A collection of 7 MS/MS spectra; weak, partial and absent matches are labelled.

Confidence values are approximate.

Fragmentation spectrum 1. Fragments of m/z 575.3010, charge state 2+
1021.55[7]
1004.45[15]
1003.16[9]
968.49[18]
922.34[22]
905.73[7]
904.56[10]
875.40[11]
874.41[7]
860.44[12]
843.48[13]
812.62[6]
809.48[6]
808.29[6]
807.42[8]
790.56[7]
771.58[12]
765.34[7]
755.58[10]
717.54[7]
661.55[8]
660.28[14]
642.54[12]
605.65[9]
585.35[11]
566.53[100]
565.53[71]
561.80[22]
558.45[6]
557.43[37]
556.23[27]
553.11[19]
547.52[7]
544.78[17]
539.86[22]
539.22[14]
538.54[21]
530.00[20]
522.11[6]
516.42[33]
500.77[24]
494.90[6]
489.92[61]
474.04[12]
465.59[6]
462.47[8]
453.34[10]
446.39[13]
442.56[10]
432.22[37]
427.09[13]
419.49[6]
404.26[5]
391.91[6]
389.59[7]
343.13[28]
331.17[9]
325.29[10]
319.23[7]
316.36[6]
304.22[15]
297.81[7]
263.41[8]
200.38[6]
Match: (cam)-GLDFIDREK 0.70
Assignments:
1021.55[7] <?>
1004.45[15] <?>
1003.16[9] <?>
968.49[18] <?>
922.34[22] <y7>
905.73[7] <?>
904.56[10] <?>
875.40[11] <?>
874.41[7] <b7>
860.44[12] <?>
843.48[13] <?>
812.62[6] <?>
809.48[6] <?>
808.29[6] <?>
807.42[8] <y6>
790.56[7] <?>
771.58[12] <?>
765.34[7] <?>
755.58[10] <?>
717.54[7] <?>
661.55[8] <?>
660.28[14] <y5>
642.54[12] <?>
605.65[9] <?>
585.35[11] <?>
566.53[100] <precursor-H2O++>
565.53[71] <?>
561.80[22] <?>
558.45[6] <?>
557.43[37] <?>
556.23[27] <?>
553.11[19] <?>
547.52[7] <?>
544.78[17] <?>
539.86[22] <?>
539.22[14] <?>
538.54[21] <?>
530.00[20] <?>
522.11[6] <?>
516.42[33] <?>
500.77[24] <?>
494.90[6] <?>
489.92[61] <?>
474.04[12] <?>
465.59[6] <?>
462.47[8] <?>
453.34[10] <?>
446.39[13] <?>
442.56[10] <?>
432.22[37] <y3>
427.09[13] <?>
419.49[6] <?>
404.26[5] <y6++>
391.91[6] <?>
389.59[7] <?>
343.13[28] <b3>
331.17[9] <?>
325.29[10] <?>
319.23[7] <?>
316.36[6] <?>
304.22[15] <?>
297.81[7] <?>
263.41[8] <?>
200.38[6] <?>

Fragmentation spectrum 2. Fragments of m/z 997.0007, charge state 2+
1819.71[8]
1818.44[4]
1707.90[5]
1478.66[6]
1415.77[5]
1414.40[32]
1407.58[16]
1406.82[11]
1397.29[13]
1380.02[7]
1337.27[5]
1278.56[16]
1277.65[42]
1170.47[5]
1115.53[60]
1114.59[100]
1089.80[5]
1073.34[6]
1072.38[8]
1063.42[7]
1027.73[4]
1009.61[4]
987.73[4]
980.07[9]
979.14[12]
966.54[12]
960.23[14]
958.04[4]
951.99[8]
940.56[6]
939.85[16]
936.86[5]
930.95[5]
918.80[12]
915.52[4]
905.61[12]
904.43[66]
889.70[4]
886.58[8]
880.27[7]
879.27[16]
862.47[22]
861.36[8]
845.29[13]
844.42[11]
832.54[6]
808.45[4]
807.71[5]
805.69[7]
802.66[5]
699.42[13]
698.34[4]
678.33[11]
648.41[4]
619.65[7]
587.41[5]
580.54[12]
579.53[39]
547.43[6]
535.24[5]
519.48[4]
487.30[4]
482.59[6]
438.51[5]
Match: DTNANAEYPLPEVPHAVR 0.99
Assignments:
1819.71[8] <?>
1818.44[4] <?>
1707.90[5] <?>
1478.66[6] <?>
1415.77[5] <?>
1414.40[32] <b13>
1407.58[16] <?>
1406.82[11] <y12>
1397.29[13] <?>
1380.02[7] <?>
1337.27[5] <?>
1278.56[16] <y11 13C>
1277.65[42] <y11>
1170.47[5] <?>
1115.53[60] <y10 13C>
1114.59[100] <y10>
1089.80[5] <?>
1073.34[6] <b10-NH3 13C>
1072.38[8] <b10-NH3>
1063.42[7] <?>
1027.73[4] <?>
1009.61[4] <?>
987.73[4] <?>
980.07[9] <?>
979.14[12] <?>
966.54[12] <?>
960.23[14] <?>
958.04[4] <?>
951.99[8] <?>
940.56[6] <?>
939.85[16] <y17++>
936.86[5] <?>
930.95[5] <?>
918.80[12] <?>
915.52[4] <?>
905.61[12] <y8 13C>
904.43[66] <y8>
889.70[4] <?>
886.58[8] <?>
880.27[7] <b8 13C>
879.27[16] <b8>
862.47[22] <?>
861.36[8] <b8-H2O>
845.29[13] <?>
844.42[11] <?>
832.54[6] <?>
808.45[4] <?>
807.71[5] <?>
805.69[7] <?>
802.66[5] <?>
699.42[13] <?>
698.34[4] <b7-H2O>
678.33[11] <y6>
648.41[4] <?>
619.65[7] <?>
587.41[5] <?>
580.54[12] <y5 13C>
579.53[39] <y5>
547.43[6] <?>
535.24[5] <?>
519.48[4] <?>
487.30[4] <?>
482.59[6] <?>
438.51[5] <?>

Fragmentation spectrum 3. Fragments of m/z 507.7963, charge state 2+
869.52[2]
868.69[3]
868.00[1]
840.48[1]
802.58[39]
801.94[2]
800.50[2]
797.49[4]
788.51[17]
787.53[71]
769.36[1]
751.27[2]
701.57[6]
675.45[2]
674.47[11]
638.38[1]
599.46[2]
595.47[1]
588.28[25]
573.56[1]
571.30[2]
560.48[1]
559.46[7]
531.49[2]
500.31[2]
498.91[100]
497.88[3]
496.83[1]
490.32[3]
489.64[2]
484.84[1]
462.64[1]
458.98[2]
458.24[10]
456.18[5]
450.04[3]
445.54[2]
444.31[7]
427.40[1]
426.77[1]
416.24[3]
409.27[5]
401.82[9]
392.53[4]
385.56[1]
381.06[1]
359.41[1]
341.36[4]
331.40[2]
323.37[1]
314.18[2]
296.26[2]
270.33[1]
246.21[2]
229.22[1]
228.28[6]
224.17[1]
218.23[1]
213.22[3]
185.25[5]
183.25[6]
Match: QVIDDILAK 0.98
Assignments:
869.52[2] <?>
868.69[3] <?>
868.00[1] <?>
840.48[1] <?>
802.58[39] <?>
801.94[2] <?>
800.50[2] <?>
797.49[4] <b7>
788.51[17] <y7 13C>
787.53[71] <y7>
769.36[1] <?>
751.27[2] <?>
701.57[6] <?>
675.45[2] <y6 13C>
674.47[11] <y6>
638.38[1] <?>
599.46[2] <?>
595.47[1] <?>
588.28[25] <?>
573.56[1] <?>
571.30[2] <?>
560.48[1] <y5 13C>
559.46[7] <y5>
531.49[2] <?>
500.31[2] <?>
498.91[100] <precursor-H2O++>
497.88[3] <?>
496.83[1] <?>
490.32[3] <?>
489.64[2] <?>
484.84[1] <?>
462.64[1] <?>
458.98[2] <?>
458.24[10] <?>
456.18[5] <b4>
450.04[3] <?>
445.54[2] <?>
444.31[7] <y4>
427.40[1] <?>
426.77[1] <?>
416.24[3] <?>
409.27[5] <?>
401.82[9] <?>
392.53[4] <?>
385.56[1] <?>
381.06[1] <?>
359.41[1] <?>
341.36[4] <b3>
331.40[2] <?>
323.37[1] <?>
314.18[2] <?>
296.26[2] <?>
270.33[1] <?>
246.21[2] <?>
229.22[1] <?>
228.28[6] <b2>
224.17[1] <?>
218.23[1] <?>
213.22[3] <?>
185.25[5] <?>
183.25[6] <?>

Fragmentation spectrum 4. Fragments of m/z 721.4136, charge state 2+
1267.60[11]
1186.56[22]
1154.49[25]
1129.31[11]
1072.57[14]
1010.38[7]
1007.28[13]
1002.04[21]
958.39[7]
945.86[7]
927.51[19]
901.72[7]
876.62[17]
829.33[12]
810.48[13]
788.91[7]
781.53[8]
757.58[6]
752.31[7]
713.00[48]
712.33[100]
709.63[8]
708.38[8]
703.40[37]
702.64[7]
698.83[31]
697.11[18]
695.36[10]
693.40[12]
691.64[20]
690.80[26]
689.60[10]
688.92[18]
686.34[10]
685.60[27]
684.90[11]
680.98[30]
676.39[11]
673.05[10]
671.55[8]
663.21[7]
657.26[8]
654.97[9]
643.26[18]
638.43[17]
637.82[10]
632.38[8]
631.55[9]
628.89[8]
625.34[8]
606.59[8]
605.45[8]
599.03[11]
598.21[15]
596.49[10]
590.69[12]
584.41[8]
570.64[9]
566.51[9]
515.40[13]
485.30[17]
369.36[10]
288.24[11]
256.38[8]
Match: (cam)-VVLAGQSSGANIIR 0.75
Assignments:
1267.60[11] <b13>
1186.56[22] <y12>
1154.49[25] <b12>
1129.31[11] <?>
1072.57[14] <?>
1010.38[7] <?>
1007.28[13] <?>
1002.04[21] <?>
958.39[7] <?>
945.86[7] <?>
927.51[19] <b10 or y9-H2O>
901.72[7] <?>
876.62[17] <?>
829.33[12] <?>
810.48[13] <?>
788.91[7] <?>
781.53[8] <?>
757.58[6] <?>
752.31[7] <?>
713.00[48] <?>
712.33[100] <?>
709.63[8] <?>
708.38[8] <?>
703.40[37] <?>
702.64[7] <?>
698.83[31] <?>
697.11[18] <?>
695.36[10] <b7-NH3>
693.40[12] <?>
691.64[20] <?>
690.80[26] <?>
689.60[10] <?>
688.92[18] <?>
686.34[10] <?>
685.60[27] <?>
684.90[11] <?>
680.98[30] <?>
676.39[11] <?>
673.05[10] <?>
671.55[8] <?>
663.21[7] <?>
657.26[8] <?>
654.97[9] <?>
643.26[18] <y6>
638.43[17] <?>
637.82[10] <?>
632.38[8] <?>
631.55[9] <?>
628.89[8] <?>
625.34[8] <b6 or y6-H2O>
606.59[8] <?>
605.45[8] <?>
599.03[11] <?>
598.21[15] <?>
596.49[10] <?>
590.69[12] <?>
584.41[8] <?>
570.64[9] <?>
566.51[9] <?>
515.40[13] <?>
485.30[17] <?>
369.36[10] <?>
288.24[11] <y2>
256.38[8] <?>

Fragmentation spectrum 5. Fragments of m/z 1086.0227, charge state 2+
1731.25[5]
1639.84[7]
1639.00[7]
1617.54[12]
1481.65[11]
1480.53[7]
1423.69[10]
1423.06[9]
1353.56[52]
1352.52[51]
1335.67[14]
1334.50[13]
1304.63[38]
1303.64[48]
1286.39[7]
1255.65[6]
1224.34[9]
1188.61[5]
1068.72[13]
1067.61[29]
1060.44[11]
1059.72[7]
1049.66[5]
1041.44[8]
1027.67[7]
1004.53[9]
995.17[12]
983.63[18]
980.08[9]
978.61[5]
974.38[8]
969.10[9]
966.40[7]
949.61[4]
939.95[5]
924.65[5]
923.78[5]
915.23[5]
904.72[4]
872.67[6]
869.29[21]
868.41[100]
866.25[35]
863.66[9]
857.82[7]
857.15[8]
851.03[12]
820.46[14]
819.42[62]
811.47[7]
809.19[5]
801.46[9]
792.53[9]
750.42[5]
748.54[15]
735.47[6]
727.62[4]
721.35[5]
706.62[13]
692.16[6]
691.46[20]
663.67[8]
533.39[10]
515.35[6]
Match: VIIDLHGAPGSQN(deam)GYDNSGQK 0.99
Assignments:
1731.25[5] <?>
1639.84[7] <b16 13C>
1639.00[7] <b16>
1617.54[12] <y16>
1481.65[11] <?>
1480.53[7] <y15>
1423.69[10] <y14>
1423.06[9] <?>
1353.56[52] <y13 13C>
1352.52[51] <y13>
1335.67[14] <y13-NH3>
1334.50[13] <y13-H2O>
1304.63[38] <b13 13C>
1303.64[48] <b13>
1286.39[7] <?>
1255.65[6] <y12>
1224.34[9] <?>
1188.61[5] <b12>
1068.72[13] <?>
1067.61[29] <?>
1060.44[11] <b11>
1059.72[7] <?>
1049.66[5] <?>
1041.44[8] <?>
1027.67[7] <?>
1004.53[9] <?>
995.17[12] <?>
983.63[18] <y9>
980.08[9] <y19++>
978.61[5] <?>
974.38[8] <?>
969.10[9] <?>
966.40[7] <y9-NH3>
949.61[4] <?>
939.95[5] <?>
924.65[5] <?>
923.78[5] <?>
915.23[5] <?>
904.72[4] <?>
872.67[6] <?>
869.29[21] <y8 13C>
868.41[100] <y8>
866.25[35] <y17++>
863.66[9] <?>
857.82[7] <?>
857.15[8] <?>
851.03[12] <?>
820.46[14] <b8 13C>
819.42[62] <b8>
811.47[7] <y7>
809.19[5] <?>
801.46[9] <b8-H2O>
792.53[9] <?>
750.42[5] <?>
748.54[15] <b7>
735.47[6] <?>
727.62[4] <?>
721.35[5] <?>
706.62[13] <?>
692.16[6] <?>
691.46[20] <b6>
663.67[8] <?>
533.39[10] <y5>
515.35[6] <y5-H2O>

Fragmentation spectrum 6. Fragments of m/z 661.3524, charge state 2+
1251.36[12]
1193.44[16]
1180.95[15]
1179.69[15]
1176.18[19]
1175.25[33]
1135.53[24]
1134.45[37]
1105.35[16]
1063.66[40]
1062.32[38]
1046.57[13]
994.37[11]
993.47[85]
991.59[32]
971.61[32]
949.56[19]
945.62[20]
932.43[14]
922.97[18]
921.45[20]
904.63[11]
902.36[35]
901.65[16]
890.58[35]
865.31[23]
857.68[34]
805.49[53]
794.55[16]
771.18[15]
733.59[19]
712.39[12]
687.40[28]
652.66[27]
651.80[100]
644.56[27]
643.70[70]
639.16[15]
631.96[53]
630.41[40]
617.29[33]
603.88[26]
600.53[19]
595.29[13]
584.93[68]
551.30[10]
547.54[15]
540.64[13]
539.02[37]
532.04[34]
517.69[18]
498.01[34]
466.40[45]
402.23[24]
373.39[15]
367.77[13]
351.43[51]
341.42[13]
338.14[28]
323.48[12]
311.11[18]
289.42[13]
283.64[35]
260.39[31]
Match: AAGEAPIESTILK and a sodium ion in place of a proton (+21.982 Da), position not fixed by the fragments 0.90
Assignments:
1251.36[12] <?>
1193.44[16] <?>
1180.95[15] <?>
1179.69[15] <y11>
1176.18[19] <?>
1175.25[33] <?>
1135.53[24] <?>
1134.45[37] <?>
1105.35[16] <?>
1063.66[40] <?>
1062.32[38] <b11>
1046.57[13] <?>
994.37[11] <?>
993.47[85] <?>
991.59[32] <?>
971.61[32] <y9>
949.56[19] <?>
945.62[20] <?>
932.43[14] <?>
922.97[18] <?>
921.45[20] <?>
904.63[11] <?>
902.36[35] <?>
901.65[16] <?>
890.58[35] <?>
865.31[23] <?>
857.68[34] <?>
805.49[53] <?>
794.55[16] <?>
771.18[15] <?>
733.59[19] <?>
712.39[12] <?>
687.40[28] <?>
652.66[27] <?>
651.80[100] <?>
644.56[27] <?>
643.70[70] <?>
639.16[15] <?>
631.96[53] <?>
630.41[40] <?>
617.29[33] <?>
603.88[26] <?>
600.53[19] <?>
595.29[13] <?>
584.93[68] <?>
551.30[10] <?>
547.54[15] <?>
540.64[13] <?>
539.02[37] <?>
532.04[34] <?>
517.69[18] <?>
498.01[34] <?>
466.40[45] <?>
402.23[24] <y7++>
373.39[15] <y3>
367.77[13] <?>
351.43[51] <?>
341.42[13] <?>
338.14[28] <?>
323.48[12] <?>
311.11[18] <?>
289.42[13] <?>
283.64[35] <?>
260.39[31] <?>

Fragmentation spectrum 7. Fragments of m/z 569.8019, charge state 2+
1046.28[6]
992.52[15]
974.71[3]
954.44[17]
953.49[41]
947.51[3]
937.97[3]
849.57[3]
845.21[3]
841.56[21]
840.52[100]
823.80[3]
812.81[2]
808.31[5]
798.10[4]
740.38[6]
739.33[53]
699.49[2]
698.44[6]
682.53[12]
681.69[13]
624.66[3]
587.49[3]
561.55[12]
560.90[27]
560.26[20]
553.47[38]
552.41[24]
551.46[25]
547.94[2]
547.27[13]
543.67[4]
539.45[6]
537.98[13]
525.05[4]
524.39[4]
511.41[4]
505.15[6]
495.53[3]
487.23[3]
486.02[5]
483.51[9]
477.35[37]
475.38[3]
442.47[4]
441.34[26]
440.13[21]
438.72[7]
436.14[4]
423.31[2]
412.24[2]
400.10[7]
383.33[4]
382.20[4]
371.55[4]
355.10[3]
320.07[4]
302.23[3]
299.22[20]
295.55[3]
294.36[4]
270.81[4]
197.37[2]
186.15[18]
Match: (cam)-GAITGLQFM(ox)K 0.55
Assignments:
1046.28[6] <?>
992.52[15] <b9>
974.71[3] <?>
954.44[17] <y8 13C>
953.49[41] <y8>
947.51[3] <?>
937.97[3] <?>
849.57[3] <?>
845.21[3] <?>
841.56[21] <y7 13C>
840.52[100] <y7>
823.80[3] <?>
812.81[2] <?>
808.31[5] <?>
798.10[4] <?>
740.38[6] <y6 13C>
739.33[53] <y6>
699.49[2] <b7 13C>
698.44[6] <b7>
682.53[12] <?>
681.69[13] <?>
624.66[3] <?>
587.49[3] <?>
561.55[12] <?>
560.90[27] <precursor-H2O++>
560.26[20] <?>
553.47[38] <?>
552.41[24] <?>
551.46[25] <y4-H2O>
547.94[2] <?>
547.27[13] <?>
543.67[4] <?>
539.45[6] <?>
537.98[13] <?>
525.05[4] <?>
524.39[4] <?>
511.41[4] <?>
505.15[6] <?>
495.53[3] <?>
487.23[3] <?>
486.02[5] <?>
483.51[9] <?>
477.35[37] <y8++>
475.38[3] <?>
442.47[4] <y3 13C>
441.34[26] <y3>
440.13[21] <?>
438.72[7] <?>
436.14[4] <?>
423.31[2] <y3-H2O>
412.24[2] <?>
400.10[7] <?>
383.33[4] <?>
382.20[4] <b4-H2O>
371.55[4] <?>
355.10[3] <?>
320.07[4] <?>
302.23[3] <?>
299.22[20] <b3>
295.55[3] <?>
294.36[4] <y2>
270.81[4] <?>
197.37[2] <?>
186.15[18] <b2>

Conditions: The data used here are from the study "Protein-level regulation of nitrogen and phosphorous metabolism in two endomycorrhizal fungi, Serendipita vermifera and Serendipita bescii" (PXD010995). The specimen is from Serendipita vermifera MAFF 305830. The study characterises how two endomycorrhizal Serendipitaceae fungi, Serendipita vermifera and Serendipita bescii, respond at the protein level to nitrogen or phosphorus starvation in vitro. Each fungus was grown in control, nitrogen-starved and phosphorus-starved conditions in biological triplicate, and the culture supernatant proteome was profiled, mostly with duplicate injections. The proteins had been digested by trypsin. MS2 resolution: low (0.5 m/z tolerance).